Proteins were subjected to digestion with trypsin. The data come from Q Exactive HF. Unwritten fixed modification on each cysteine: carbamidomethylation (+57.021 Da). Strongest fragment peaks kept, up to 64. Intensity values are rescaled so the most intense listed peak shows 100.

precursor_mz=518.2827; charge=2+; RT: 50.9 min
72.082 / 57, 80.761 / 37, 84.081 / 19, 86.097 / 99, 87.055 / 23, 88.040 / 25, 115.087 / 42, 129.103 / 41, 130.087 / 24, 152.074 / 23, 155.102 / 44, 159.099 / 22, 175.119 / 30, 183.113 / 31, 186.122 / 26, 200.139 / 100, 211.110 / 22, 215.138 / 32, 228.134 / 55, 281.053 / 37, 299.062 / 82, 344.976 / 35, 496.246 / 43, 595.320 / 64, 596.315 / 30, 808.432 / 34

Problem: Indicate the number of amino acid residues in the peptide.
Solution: 9 residues in total.

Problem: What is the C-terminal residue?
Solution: R, that is, arginine.

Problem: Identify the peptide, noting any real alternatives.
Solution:
1) NLNVVYASR: 99%

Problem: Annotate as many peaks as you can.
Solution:
72.08 imm. V
86.10 imm. L/I
87.06 a1
175.12 y1
200.14 a2
211.11 b2-NH3
228.13 b2
595.32 y5
808.43 y7

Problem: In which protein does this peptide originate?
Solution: Uncharacterized protein (SP_1793, A0A0H2URC5, Streptococcus pneumoniae), residues 61 to 69.

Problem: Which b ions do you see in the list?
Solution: b2.

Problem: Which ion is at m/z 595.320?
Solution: The identity of the m/z 595.320 peak is y5: the last 5 residues (VYASR), charge 1+.